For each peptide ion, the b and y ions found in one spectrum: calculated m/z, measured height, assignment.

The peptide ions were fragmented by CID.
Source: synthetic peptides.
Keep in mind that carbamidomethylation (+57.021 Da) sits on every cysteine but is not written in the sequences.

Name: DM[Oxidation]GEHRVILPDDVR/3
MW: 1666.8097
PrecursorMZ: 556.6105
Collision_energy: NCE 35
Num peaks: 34
175.1190 15 y1+
195.1108 1 y3++
263.0696 3 b2+
274.1874 86 y2+
301.1506 10 y5++
320.0911 1 b3+
357.6927 3 y6++
371.6505 8 b6++
389.2143 8 y3+
414.2347 1 y7++
421.1847 19 b7++
449.1337 4 b4+
463.7689 12 y8++
477.7267 56 b8++
504.2412 10 y4+
534.2687 63 b9++
541.8195 10 y9++
582.7952 5 b10++
586.1926 3 b5+
601.2940 47 y5+
610.3489 16 y10++
640.3086 20 b11++
674.8702 3 y11++
697.8221 100 b12++
703.3810 45 y12++
714.3781 23 y6+
742.2937 3 b6+
747.3563 3 b13++
827.4622 6 y7+
841.3621 3 b7+
926.5306 2 y8+
954.4462 8 b8+
1067.5303 10 b9+
1164.5830 1 b10+

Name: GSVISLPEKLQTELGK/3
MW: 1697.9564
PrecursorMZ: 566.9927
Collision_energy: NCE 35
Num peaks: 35
204.1343 1 y2+
244.1292 6 b3+
274.1579 1 y5++
317.2183 1 y3+
338.1872 1 y6++
357.2133 9 b4+
444.2453 5 b5+
446.2609 1 y4+
456.2635 1 b9++
458.7767 1 y8++
512.8055 5 b10++
523.2980 1 y9++
547.3086 7 y5+
557.3293 11 b6+
571.8244 6 y10++
576.8348 2 b11++
627.3586 1 b12++
628.3665 15 y11++
654.3821 1 b7+
671.8824 100 y12++
675.3672 5 y6+
691.8799 1 b13++
728.4245 73 y13++
748.4219 1 b14++
776.9327 1 b15++
777.9587 14 y14++
783.4247 1 b8+
788.4512 3 y7+
821.4747 1 y15++
911.5197 1 b9+
916.5462 2 y8+
1024.6038 1 b10+
1045.5887 1 y9+
1142.6416 1 y10+
1152.6624 1 b11+

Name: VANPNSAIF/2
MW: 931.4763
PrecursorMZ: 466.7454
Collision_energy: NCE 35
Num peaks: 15
166.0863 45 y1+
171.1128 1 b2+
279.1703 10 y2+
285.1557 6 b3+
350.2074 4 y3+
382.2085 2 b4+
437.2395 5 y4+
496.2514 4 b5+
551.2824 1 y5+
583.2834 6 b6+
648.3351 14 y6+
654.3206 18 b7+
762.3781 2 y7+
767.4046 100 b8+
833.4152 1 y8+

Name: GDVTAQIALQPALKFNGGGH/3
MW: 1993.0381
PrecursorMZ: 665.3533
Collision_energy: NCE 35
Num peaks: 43
213.0982 2 y2+
221.0957 1 y5++
270.1197 2 y3+
272.1241 4 b3+
327.1411 7 y4+
358.6774 8 y7++
373.1718 8 b4+
415.2194 6 y8++
441.1841 7 y5+
444.2089 15 b5+
499.2643 79 y10++
563.2936 29 y11++
572.2675 26 b6+
588.2525 39 y6+
619.8356 61 y12++
655.3542 70 y13++
685.3515 23 b7+
703.9037 20 b14++
711.8962 52 y14++
716.3475 13 y7+
756.3887 23 b8+
775.9255 100 y15++
777.4379 6 b15++
811.4441 58 y16++
829.4315 7 y8+
834.4594 17 b16++
861.9680 45 y17++
862.9702 53 b17++
869.4727 24 b9+
891.4809 23 b18++
900.4686 17 y9+
911.5021 25 y18++
919.9916 39 b19++
997.5214 33 y10+
997.5313 33 b10+
1094.5841 3 b11+
1125.5800 2 y11+
1165.6212 2 b12+
1238.6641 1 y12+
1278.7052 5 b13+
1309.7012 1 y13+
1406.8002 1 b14+
1422.7852 1 y14+

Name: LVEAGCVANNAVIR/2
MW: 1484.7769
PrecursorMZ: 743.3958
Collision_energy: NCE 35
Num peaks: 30
213.1598 2 b2+
288.2030 18 y2+
342.2024 8 b3+
379.2194 1 y7++
387.2714 17 y3+
413.2395 9 b4+
458.3085 10 y4+
470.2609 5 b5+
508.7689 3 y9++
537.2797 7 y10++
572.3515 27 y5+
572.7982 27 y11++
630.2916 17 b6+
637.3195 75 y12++
686.3944 62 y6+
686.8537 62 y13++
729.3600 34 b7+
757.4315 100 y7+
800.3971 25 b8+
856.4999 35 y8+
914.4400 7 b9+
1016.5306 29 y9+
1028.4829 5 b10+
1073.5520 49 y10+
1099.5200 10 b11+
1144.5891 35 y11+
1198.5885 16 b12+
1273.6317 12 y12+
1311.6726 22 b13+
1372.7002 1 y13+

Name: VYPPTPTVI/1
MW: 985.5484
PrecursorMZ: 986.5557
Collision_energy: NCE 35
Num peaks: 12
332.2180 1 y3+
360.1918 1 b3+
429.2708 3 y4+
457.2445 1 b4+
530.3184 1 y5+
558.2922 1 b5+
627.3712 1 y6+
655.3450 1 b6+
724.4240 100 y7+
756.3926 2 b7+
855.4611 15 b8+
887.4873 1 y8+

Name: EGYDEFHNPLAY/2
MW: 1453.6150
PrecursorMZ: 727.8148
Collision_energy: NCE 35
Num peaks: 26
253.1183 7 y2+
350.1347 1 b3+
366.2024 1 y3+
431.2163 1 y7++
439.6694 1 b7++
463.2551 4 y4+
465.1616 2 b4+
496.6909 1 b8++
545.2172 2 b9++
577.2980 2 y5+
594.2042 2 b5+
601.7593 24 b10++
634.7828 1 y10++
637.2778 100 b11++
663.2935 1 y11++
714.3569 2 y6+
741.2726 1 b6+
861.4254 2 y7+
878.3315 2 b7+
990.4680 2 y8+
992.3745 6 b8+
1089.4272 1 b9+
1105.4949 1 y9+
1202.5112 16 b10+
1268.5582 1 y10+
1273.5483 4 b11+

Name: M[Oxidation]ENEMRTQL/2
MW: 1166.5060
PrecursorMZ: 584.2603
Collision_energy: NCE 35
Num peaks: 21
259.1583 6 y4++
260.1605 3 y2+
277.0853 9 b2+
361.2082 8 y3+
389.1998 1 y6++
391.1282 7 b3+
404.1598 2 b6++
446.2213 3 y7++
454.6837 7 b7++
510.7426 3 y8++
517.3093 23 y4+
518.7130 100 b8++
520.1708 20 b4+
648.3497 22 y5+
651.2113 9 b5+
777.3923 11 y6+
807.3124 17 b6+
891.4353 20 y7+
908.3600 10 b7+
1020.4778 2 y8+
1036.4187 1 b8+

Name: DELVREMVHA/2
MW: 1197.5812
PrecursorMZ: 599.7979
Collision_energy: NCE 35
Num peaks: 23
227.1139 14 y2+
245.0768 4 b2+
307.1689 1 b5++
326.1823 3 y3+
358.1609 4 b3+
421.2211 2 y7++
437.2104 2 b7++
457.2228 4 y4+
457.2293 4 b4+
477.7631 13 y8++
486.7446 3 b8++
542.2844 61 y9++
555.2740 100 b9++
586.2654 7 y5+
613.3304 3 b5+
742.3665 12 y6+
742.3730 12 b6+
841.4349 6 y7+
873.4135 11 b7+
954.5189 4 y8+
972.4819 79 b8+
1083.5615 1 y9+
1109.5408 1 b9+

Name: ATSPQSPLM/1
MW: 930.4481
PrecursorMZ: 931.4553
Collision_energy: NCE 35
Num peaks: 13
260.1241 1 b3+
263.1424 1 y2+
357.1768 1 b4+
360.1952 8 y3+
447.2272 16 y4+
485.2354 3 b5+
572.2675 30 b6+
575.2858 2 y5+
669.3203 2 b7+
672.3385 100 y6+
759.3705 56 y7+
782.4043 32 b8+
860.4182 1 y8+